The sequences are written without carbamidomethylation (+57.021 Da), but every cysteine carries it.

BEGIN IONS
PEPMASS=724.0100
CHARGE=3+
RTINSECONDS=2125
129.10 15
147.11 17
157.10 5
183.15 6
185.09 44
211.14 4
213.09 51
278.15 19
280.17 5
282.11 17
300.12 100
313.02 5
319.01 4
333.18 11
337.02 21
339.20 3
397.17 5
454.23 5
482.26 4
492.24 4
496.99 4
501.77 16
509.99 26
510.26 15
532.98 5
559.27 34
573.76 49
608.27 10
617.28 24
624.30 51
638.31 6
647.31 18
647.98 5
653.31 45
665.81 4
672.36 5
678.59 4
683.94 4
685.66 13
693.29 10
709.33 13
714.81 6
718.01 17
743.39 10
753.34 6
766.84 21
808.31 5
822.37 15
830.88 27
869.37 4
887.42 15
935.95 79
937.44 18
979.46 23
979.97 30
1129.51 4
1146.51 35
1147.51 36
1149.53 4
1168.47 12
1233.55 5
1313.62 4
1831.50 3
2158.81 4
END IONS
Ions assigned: {"y1": 147.11, "y3": 333.18, "y5": 559.27, "y6": 672.36, "y7": 743.39, "y9^2+": 501.77, "y13^2+": 709.33, "y14^2+": 766.84, "y15^2+": 830.88, "y16^2+": 887.42, "y17^2+": 935.95, "y17^3+": 624.30, "y18^2+": 979.46, "y18^3+": 653.31, "b2": 213.09, "b3": 300.12, "b4": 397.17, "b5": 510.26, "b6": 638.31, "b7": 753.34, "b11": 1168.47, "y1-H2O": 129.10, "y15-NH3^2+": 822.37, "b3-H2O": 282.11, "b5-H2O": 492.24, "a2": 185.09, "a5": 482.26, "p-H2O^3+": 718.01, "internal PI-CO": 183.15, "internal PI": 211.14, "internal PIQ": 339.20, "internal PIQD": 454.23}
Best candidate: DPSPIQDGNEDMKAIPEGEK [0.99]
Modified residues: none
Mass error: +8.6 ppm
Matched intensity: 64%
Bonds covered: 12 of 19
Protein: Calcium/calmodulin-dependent protein kinase type IV (CAMK4, Q16566)
Location: 358-377
Protein's organism: Homo sapiens
Neutral mass: 2169.008 Da

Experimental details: The biological source of the sample is Homo sapiens. Proteins were digested with trypsin. Note that fragmentation was by HCD.